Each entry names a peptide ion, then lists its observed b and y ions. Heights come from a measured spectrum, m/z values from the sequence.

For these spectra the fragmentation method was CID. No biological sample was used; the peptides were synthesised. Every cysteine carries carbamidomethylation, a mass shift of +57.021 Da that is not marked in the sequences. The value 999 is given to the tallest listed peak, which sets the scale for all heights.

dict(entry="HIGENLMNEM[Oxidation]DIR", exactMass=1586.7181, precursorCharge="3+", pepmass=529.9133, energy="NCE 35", data=[(664.341,999,"b6"),(793.351,726,"y6"),(398.195,636,"b7 2+"),(397.179,454,"y6 2+"),(707.310,363,"b12 2+"),(332.674,272,"b6 2+"),(519.737,272,"b9 2+"),(551.257,272,"b5"),(795.382,272,"b7"),(288.203,182,"y2"),(455.216,182,"b8 2+"),(462.699,182,"y7 2+"),(650.768,182,"b11 2+"),(679.308,182,"y5"),(924.391,182,"y7"),(175.119,91,"y1"),(550.265,91,"y4")])

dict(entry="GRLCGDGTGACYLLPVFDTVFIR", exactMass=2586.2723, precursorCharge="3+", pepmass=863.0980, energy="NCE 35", data=[(1093.604,999,"y9"),(747.845,909,"b14 2+"),(691.303,210,"b13 2+"),(547.306,190,"y9 2+"),(897.483,130,"y7"),(1206.688,120,"y10"),(1494.683,100,"b14"),(845.906,70,"b16 2+"),(750.414,60,"y6"),(635.388,50,"y5"),(435.271,40,"y3"),(603.848,40,"y10 2+"),(659.293,40,"b6"),(716.314,40,"b7"),(919.440,40,"b17 2+"),(1077.011,40,"b20 2+"),(1150.546,40,"b21 2+"),(796.371,30,"b15 2+"),(976.953,30,"b18 2+"),(996.551,30,"y8"),(1027.477,30,"b19 2+"),(1381.599,30,"b13"),(534.340,20,"y4"),(634.761,20,"b12 2+"),(660.390,20,"y11 2+"),(945.421,20,"b10"),(965.001,20,"y17 2+"),(1319.772,20,"y11"),(544.266,10,"b5"),(741.921,10,"y12 2+"),(817.362,10,"b8"),(821.937,10,"y13 2+"),(1105.451,10,"b11")])

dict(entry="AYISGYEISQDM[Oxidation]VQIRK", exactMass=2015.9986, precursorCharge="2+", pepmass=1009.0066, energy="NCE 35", data=[(1120.578,999,"y9"),(790.460,682,"y6"),(835.414,516,"y14 2+"),(1233.662,450,"y10"),(891.956,400,"y15 2+"),(791.898,383,"y13 2+"),(784.351,333,"b7"),(897.435,283,"b8"),(905.487,250,"y7"),(1362.705,250,"y11"),(544.357,233,"y4"),(1227.553,233,"b11"),(1033.546,183,"y8"),(416.298,166,"y3"),(643.425,150,"y5"),(763.388,133,"y12 2+"),(984.467,117,"b9"),(303.214,83,"y2"),(655.309,83,"b6"),(973.488,83,"y16 2+"),(1669.821,83,"y14"),(1714.799,83,"b15"),(1473.657,67,"b13"),(1582.789,67,"y13"),(492.245,50,"b5"),(617.335,50,"y10 2+"),(935.954,50,"b16 2+"),(1112.526,50,"b10"),(1374.588,50,"b12"),(1525.768,50,"y12"),(560.793,33,"y9 2+"),(1601.715,33,"b14"),(1870.900,33,"b16"),(348.192,17,"b3"),(435.224,17,"b4")])

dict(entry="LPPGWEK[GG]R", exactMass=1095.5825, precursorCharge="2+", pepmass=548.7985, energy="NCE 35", data=[(492.257,999,"y7 2+"),(886.453,689,"y6"),(443.730,539,"y6 2+"),(417.257,110,"y2"),(211.144,100,"b2"),(680.340,50,"b6"),(789.400,40,"y5"),(175.119,20,"y1"),(365.218,20,"b4"),(732.379,20,"y4"),(308.197,10,"b3"),(922.478,10,"b7")])

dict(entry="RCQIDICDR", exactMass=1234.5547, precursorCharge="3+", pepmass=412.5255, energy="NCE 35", data=[(450.177,999,"y3"),(393.700,749,"b6 2+"),(678.288,659,"y5"),(563.261,639,"y4"),(337.158,619,"b5 2+"),(279.644,529,"b4 2+"),(673.309,529,"b5"),(445.198,430,"b3"),(282.134,360,"y4 2+"),(339.647,310,"y5 2+"),(290.146,220,"y2"),(558.282,210,"b4"),(396.189,180,"y6 2+"),(473.715,110,"b7 2+"),(223.102,80,"b3 2+"),(225.592,80,"y3 2+"),(175.119,70,"y1"),(317.139,70,"b2"),(531.229,50,"b8 2+"),(786.393,50,"b6"),(460.219,40,"y7 2+"),(159.073,10,"b2 2+"),(540.234,10,"y8 2+")])

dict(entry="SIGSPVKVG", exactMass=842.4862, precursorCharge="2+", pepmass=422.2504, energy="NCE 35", data=[(643.377,999,"y7"),(499.324,400,"y5"),(201.123,350,"b2"),(345.177,240,"b4"),(384.734,120,"b8 2+"),(669.393,110,"b7"),(586.356,50,"y6"),(175.108,40,"y2"),(258.145,40,"b3"),(303.203,40,"y3"),(402.271,40,"y4"),(541.298,30,"b6"),(322.192,20,"y7 2+"),(378.734,20,"y8 2+"),(768.461,20,"b8"),(250.166,10,"y5 2+")])

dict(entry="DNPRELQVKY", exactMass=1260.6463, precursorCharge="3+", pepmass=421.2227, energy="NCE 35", data=[(516.795,999,"y8 2+"),(409.245,549,"y3"),(230.077,170,"b2"),(537.303,90,"y4"),(182.081,60,"y1"),(363.182,40,"b6 2+"),(468.269,30,"y7 2+"),(540.793,30,"b9 2+"),(573.817,30,"y9 2+"),(269.155,20,"y4 2+"),(310.176,20,"y2"),(427.212,20,"b7 2+"),(325.697,10,"y5 2+"),(612.274,10,"b5")])

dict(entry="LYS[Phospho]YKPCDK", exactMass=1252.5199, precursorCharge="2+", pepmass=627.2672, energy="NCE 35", data=[(519.223,999,"y4"),(810.381,420,"y6"),(489.194,330,"y7 2+"),(647.318,200,"y5"),(735.311,200,"b5"),(277.155,160,"b2"),(977.380,140,"y7"),(444.153,110,"b3"),(570.725,110,"y8 2+"),(1107.422,70,"b8"),(607.216,40,"b4"),(405.694,30,"y6 2+"),(422.170,30,"y3"),(992.395,30,"b7"),(262.140,20,"y2"),(496.701,20,"b7 2+")])

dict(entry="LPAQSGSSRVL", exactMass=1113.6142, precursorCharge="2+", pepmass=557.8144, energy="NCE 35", data=[(501.272,999,"y10 2+"),(705.389,460,"y7"),(492.267,290,"b10 2+"),(618.357,250,"y6"),(904.485,240,"y9"),(833.448,170,"y8"),(442.733,150,"b9 2+"),(410.240,90,"b4"),(211.144,60,"b2"),(474.303,50,"y4"),(497.272,50,"b5"),(282.181,40,"b3"),(1001.537,40,"y10"),(387.271,20,"y3"),(417.227,20,"y8 2+"),(452.746,20,"y9 2+"),(561.336,20,"y5"),(884.458,20,"b9"),(231.170,10,"y2")])

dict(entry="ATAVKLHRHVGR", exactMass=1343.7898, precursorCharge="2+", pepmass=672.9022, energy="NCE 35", data=[(557.336,999,"b10 2+"),(1170.685,672,"b11"),(468.268,639,"y4"),(624.369,410,"y5"),(584.377,377,"b6"),(761.428,344,"y6"),(551.341,328,"y9 2+"),(877.537,311,"b8"),(471.293,279,"b5"),(501.807,262,"y8 2+"),(586.860,262,"y10 2+"),(637.384,229,"y11 2+"),(874.512,213,"y7"),(343.198,164,"b4"),(585.846,164,"b11 2+"),(1113.664,147,"b10"),(1014.596,131,"b9"),(244.129,98,"b3"),(507.801,98,"b9 2+"),(331.209,82,"y3"),(437.760,65,"y7 2+"),(721.436,49,"b7"),(1002.607,49,"y8")])

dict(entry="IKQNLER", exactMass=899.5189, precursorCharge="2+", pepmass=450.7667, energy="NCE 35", data=[(659.347,999,"y5"),(242.186,430,"b2"),(531.289,270,"y4"),(370.245,110,"b3"),(394.225,100,"y6 2+"),(175.119,50,"y1"),(242.648,50,"b4 2+"),(726.414,30,"b6"),(330.177,20,"y5 2+")])